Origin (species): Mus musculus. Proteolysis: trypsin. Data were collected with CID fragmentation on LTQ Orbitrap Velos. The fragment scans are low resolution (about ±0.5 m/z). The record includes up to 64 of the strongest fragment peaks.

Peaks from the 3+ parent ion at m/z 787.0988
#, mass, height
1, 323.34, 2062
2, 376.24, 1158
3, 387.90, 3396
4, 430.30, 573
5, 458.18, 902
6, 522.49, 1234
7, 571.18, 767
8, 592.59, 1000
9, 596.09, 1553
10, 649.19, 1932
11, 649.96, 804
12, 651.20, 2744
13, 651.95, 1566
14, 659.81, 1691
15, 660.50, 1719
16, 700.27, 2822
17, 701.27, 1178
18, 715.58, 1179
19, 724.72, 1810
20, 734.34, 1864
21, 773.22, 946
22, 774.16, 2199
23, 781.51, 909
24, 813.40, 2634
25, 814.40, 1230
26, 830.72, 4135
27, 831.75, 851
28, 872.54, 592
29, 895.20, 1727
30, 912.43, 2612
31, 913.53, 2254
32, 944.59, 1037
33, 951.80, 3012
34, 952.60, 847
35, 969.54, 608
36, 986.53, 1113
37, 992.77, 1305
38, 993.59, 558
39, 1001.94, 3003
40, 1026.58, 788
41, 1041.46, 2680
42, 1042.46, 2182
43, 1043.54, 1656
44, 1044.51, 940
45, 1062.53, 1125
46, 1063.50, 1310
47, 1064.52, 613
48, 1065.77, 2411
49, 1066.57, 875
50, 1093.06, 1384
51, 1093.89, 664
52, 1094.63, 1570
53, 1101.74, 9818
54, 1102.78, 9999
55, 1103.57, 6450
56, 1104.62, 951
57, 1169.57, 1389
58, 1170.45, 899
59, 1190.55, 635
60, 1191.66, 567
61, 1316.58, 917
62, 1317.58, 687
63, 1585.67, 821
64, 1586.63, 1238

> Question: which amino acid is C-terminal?
K (lysine).

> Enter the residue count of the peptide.
Length: 15 residues.

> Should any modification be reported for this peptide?
Yes, this peptide carries a TMT 6/10/11-plex tag on the N-terminus, N-ethylmaleimide on C1 and a TMT 6/10/11-plex tag on K15.

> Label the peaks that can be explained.
376.24,y1 +K[+229.1629]
323.34,y3++ +LR
387.90,y4++ +E
986.53,y6 +PD
522.49,y7++ +G
1190.55,y8 +F
596.09,y8++
659.81,y9++ +Q
724.72,y10++ +E
774.16,y11++ +V
830.72,y12++ +L
895.20,y13++ +E
951.80,y14++ +L
458.18,b1 +[+229.1629]-C[+125.0477]
571.18,b2 +L
700.27,b3 +E
813.40,b4 +L
912.43,b5 +V
1041.46,b6 +E
1169.57,b7 +Q
1316.58,b8 +F
1585.67,b11 +GPD
992.77,b14++ +ELR
872.54,y5-NH3
969.54,y6-NH3
1026.58,y7-NH3
430.30,a1
701.27,b3 13C
814.40,b4 13C
1042.46,b6 13C
1170.45,b7 13C
1191.66,y8 13C
1317.58,b8 13C

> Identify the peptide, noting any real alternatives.
[+229.1629]-C[+125.0477]LELVEQFGPDELRK[+229.1629] (confidence 0.99)

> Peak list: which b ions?
b1, b2, b3, b4, b5, b6, b7, b8, b11 and b14.

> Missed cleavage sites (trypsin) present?
Yes, 1: after R14.